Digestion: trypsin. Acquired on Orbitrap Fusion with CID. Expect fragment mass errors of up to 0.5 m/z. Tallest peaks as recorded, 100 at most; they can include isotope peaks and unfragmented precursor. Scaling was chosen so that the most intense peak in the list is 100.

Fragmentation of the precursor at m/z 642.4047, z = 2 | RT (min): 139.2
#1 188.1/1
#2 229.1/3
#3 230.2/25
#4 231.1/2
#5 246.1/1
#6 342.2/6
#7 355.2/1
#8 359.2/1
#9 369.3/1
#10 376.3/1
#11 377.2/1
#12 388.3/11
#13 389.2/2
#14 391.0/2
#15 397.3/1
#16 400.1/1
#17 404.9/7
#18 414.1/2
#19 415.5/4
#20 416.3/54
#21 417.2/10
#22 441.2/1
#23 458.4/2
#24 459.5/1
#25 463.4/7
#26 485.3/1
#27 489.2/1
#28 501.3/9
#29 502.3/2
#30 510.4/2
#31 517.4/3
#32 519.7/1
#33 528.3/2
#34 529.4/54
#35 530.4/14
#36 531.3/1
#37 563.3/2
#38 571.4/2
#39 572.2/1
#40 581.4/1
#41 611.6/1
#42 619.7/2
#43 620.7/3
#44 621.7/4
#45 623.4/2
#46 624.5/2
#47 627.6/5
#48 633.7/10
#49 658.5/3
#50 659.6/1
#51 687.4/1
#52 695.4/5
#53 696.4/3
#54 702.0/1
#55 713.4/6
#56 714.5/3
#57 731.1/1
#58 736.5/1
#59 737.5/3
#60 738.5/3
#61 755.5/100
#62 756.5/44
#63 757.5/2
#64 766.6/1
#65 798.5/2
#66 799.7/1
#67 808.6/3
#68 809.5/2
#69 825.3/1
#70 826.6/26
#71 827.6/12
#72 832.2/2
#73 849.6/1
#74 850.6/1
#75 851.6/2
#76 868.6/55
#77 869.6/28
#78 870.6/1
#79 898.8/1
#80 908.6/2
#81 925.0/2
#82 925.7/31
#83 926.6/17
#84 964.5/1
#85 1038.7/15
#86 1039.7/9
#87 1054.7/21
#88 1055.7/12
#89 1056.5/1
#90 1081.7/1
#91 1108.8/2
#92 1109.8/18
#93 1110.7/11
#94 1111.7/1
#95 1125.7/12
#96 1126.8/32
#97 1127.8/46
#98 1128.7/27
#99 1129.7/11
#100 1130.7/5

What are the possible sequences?
#1 [TMT6plex]-WLPSLVLAR (prob. 0.99)

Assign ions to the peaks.
y2-17 229.1, y3-17 342.2, a1 388.3, b1 416.3, b1+i 417.2, a2 501.3, b2 529.4, b2+i 530.4, y5 571.4, y5+i 572.2, prec-18^2 633.7, y6 658.5, y6+i 659.6, b4-18 695.4, b4-18+i 696.4, b4 713.4, b4+i 714.5, y7-18 737.5, y7-17 738.5, y7 755.5, y7+i 756.5, a5 798.5, b5-18 808.6, b5 826.6, b5+i 827.6, y8 868.6, y8+i 869.6, b6 925.7, b6+i 926.6, b7 1038.7, b7+i 1039.7, b8 1109.8, b8+i 1110.7

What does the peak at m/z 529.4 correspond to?
The peak at m/z 529.4 comes from b2, that is, the first 2 residues (WL), charge 1+.

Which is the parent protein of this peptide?
Equilibrative nucleoside transporter 1 (SLC29A1, Q99808), residues 360 to 368.